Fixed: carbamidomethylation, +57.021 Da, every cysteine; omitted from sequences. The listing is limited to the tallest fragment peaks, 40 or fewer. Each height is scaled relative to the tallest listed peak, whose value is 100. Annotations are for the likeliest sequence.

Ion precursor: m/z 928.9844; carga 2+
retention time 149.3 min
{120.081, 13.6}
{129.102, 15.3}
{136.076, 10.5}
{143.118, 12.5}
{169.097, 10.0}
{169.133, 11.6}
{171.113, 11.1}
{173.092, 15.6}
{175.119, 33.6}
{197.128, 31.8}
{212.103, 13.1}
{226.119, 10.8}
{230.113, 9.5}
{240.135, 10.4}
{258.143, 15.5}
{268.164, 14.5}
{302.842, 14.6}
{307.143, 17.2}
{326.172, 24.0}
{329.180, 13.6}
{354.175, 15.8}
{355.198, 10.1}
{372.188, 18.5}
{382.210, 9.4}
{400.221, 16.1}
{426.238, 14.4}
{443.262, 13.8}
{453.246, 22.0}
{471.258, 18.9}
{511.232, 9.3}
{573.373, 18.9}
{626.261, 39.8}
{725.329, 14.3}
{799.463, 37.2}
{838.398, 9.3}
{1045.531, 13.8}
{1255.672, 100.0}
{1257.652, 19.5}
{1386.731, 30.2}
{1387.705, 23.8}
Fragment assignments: y(11)+ 1255.67; y(7)+ 799.46; y(1)+ 175.12; int(PLD) 326.17; b(6)-H2O+ 453.25; b(6)+ 471.26; y(5)+ 573.37; b(5)+ 372.19; b(5)-H2O+ 354.18; int(AT) 173.09; int(TGV) 258.14; a(6)+ 443.26; y(9)+ 1045.53; int(ATGV) 329.18; int(ATG-H2O) 212.10; int(TGV-H2O) 240.14; int(ATG) 230.11
Call: AAATGVMPLDMPESVLVR (very likely, 90%)
Molecular formula: C80H137N21O25S2
Calculated monoisotopic mass: 1855.9536 Da
Explained intensity: 52%
Bonds covered: 7 of 17
Protein: Aconitate hydratase B (acnB, B4F0Y3)
Position in protein: 518-535
Taxon: Proteus mirabilis
Stretches of unproven order: A1-G5, P8-L9, D10-M11, P12-E13, S14-V17

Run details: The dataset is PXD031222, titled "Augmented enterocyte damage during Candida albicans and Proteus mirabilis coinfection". Species in the dataset: Candida albicans and Proteus mirabilis HI4320. Experimental condition: strain: HI4320; medium: KBM cell culture medium; treatment: none (unconditioned medium); time: 5 h. The protein sample was treated with trypsin for digestion. Note that the instrument was Q Exactive HF.